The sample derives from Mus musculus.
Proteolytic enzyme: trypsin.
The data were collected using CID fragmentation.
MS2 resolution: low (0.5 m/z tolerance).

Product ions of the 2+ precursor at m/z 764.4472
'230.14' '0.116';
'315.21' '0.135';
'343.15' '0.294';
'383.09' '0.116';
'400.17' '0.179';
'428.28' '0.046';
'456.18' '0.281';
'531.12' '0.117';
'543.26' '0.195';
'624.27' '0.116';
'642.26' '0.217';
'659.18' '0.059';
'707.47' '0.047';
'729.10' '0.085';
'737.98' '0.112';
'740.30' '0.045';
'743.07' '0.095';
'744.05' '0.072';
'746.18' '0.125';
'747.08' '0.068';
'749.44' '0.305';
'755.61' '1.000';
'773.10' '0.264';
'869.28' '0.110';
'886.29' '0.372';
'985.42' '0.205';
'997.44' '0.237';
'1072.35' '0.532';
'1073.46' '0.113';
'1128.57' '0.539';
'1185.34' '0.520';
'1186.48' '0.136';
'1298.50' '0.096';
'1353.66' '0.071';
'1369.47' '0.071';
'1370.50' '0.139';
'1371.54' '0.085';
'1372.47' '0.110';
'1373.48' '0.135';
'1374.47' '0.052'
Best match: (tmt)-LLSVLNQMPQR - very strong
PTMs: a TMT 6/10/11-plex tag on the N-terminus | Theoretical neutral mass: 1526.8806 Da | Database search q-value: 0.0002 | From protein: Neurobeachin (Nbea, Q9EPN1) | Location: 206-216 | Species: Mus musculus | Measured neutral mass: 1526.880 Da
Assignments: a1 (315.21) | b1 (343.15) | y3-NH3 (383.09) | y3 (400.17) | a2 (428.28) | b2 (456.18) | y4 (531.12) | b3 (543.26) | b4-H2O (624.27) | b4 (642.26) | y5 (659.18) | parent-H2O++ (755.61) | y6 (773.10) | y7-NH3 or b6 (869.28) | y7 (886.29) | y8 (985.42) | b7 (997.44) | y9 (1072.35) | y9 M+1 (1073.46) | b8 (1128.57) | y10 (1185.34) | y10 M+1 (1186.48) | b10 (1353.66)